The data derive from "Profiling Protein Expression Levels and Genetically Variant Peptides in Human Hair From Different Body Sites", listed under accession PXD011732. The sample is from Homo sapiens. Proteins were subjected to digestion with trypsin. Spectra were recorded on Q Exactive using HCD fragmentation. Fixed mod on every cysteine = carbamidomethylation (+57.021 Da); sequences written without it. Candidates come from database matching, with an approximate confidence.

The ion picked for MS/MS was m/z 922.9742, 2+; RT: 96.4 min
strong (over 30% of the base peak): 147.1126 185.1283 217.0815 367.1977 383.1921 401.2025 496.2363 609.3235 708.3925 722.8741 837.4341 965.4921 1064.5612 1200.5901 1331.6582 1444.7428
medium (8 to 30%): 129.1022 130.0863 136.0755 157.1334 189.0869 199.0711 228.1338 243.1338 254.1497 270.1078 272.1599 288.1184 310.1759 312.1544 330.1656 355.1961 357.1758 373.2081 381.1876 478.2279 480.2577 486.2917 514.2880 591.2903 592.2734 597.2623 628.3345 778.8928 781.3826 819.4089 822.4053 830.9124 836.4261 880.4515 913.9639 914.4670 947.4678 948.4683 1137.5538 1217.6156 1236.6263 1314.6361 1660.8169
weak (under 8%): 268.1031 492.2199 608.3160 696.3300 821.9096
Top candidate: LSSELNHVQEVLEGYK (0.90); LSESLNHVQEVLEGYK (0.05)
Mods: none
Precursor error: +1.2 ppm
Precursor neutral mass: 1843.934 Da
Labelled peaks for the leading candidate: y1 147.1126, y2 310.1759, y3 367.1977, y4 496.2363, y5 609.3235, y6 708.3925, y7 837.4341, y8 965.4921, y9 1064.5612, b7 781.3826, b8 880.4515, b10 1137.5538, b11 1236.6263, y1-H2O 129.1022, y1-NH3 130.0863, y4-H2O 478.2279, y8-NH3 948.4683, prec-H2O^2 913.9639, prec-NH3^2 914.4670, SE-CO internal 189.0869, SE-H2O internal 199.0711, SE internal 217.0815, LN internal 228.1338, EL internal 243.1338, SEL-H2O internal 312.1544, SEL internal 330.1656, ELN internal 357.1758, imm. Y 136.0755